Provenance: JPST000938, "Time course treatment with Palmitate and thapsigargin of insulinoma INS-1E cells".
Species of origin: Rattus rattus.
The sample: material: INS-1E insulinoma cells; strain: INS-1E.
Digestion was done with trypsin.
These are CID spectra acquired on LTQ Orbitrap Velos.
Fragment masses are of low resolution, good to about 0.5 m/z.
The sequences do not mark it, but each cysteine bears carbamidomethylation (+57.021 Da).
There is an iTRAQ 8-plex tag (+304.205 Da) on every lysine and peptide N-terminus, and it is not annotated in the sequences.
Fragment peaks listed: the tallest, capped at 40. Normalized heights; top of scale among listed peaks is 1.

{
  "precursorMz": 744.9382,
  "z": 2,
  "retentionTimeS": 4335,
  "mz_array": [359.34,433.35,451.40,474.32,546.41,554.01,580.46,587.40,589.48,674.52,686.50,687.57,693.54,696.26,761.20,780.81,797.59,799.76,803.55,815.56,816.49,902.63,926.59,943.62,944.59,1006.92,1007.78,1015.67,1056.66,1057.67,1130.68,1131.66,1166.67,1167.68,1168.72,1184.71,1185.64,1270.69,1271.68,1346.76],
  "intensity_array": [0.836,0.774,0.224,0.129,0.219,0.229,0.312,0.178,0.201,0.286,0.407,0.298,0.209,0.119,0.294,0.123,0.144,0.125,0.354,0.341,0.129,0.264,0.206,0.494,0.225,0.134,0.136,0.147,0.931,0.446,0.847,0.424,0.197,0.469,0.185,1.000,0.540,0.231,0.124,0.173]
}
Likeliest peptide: QLQEVLDIAR, 99%
Modifications: only the fixed ones
Matched intensity: 59%
Protein match: Inositol hexakisphosphate and diphosphoinositol-pentakisphosphate kinase (Ppip5k2, A0A096MKF1)
Residues: 429-438
Measured neutral mass: 1487.862 Da
Order not fixed by the main ion series: I8-R10
What each peak is:
y3 +IAR 359.34
y4 +D 474.32
y5 +L 587.40
y6 +V 686.50
y7 +E 815.56
y8 +Q 943.62
y9 +L 1056.66
b1 +Q 433.35
b2 +L 546.41
b3 +Q 674.52
b4 +E 803.55
b5 +V 902.63
b6 +L 1015.67
b7 +D 1130.68
y7-H2O 797.59
y8-NH3 926.59
y7 M+1 816.49
y8 M+1 944.59
y9 M+1 1057.67
b7 M+1 1131.66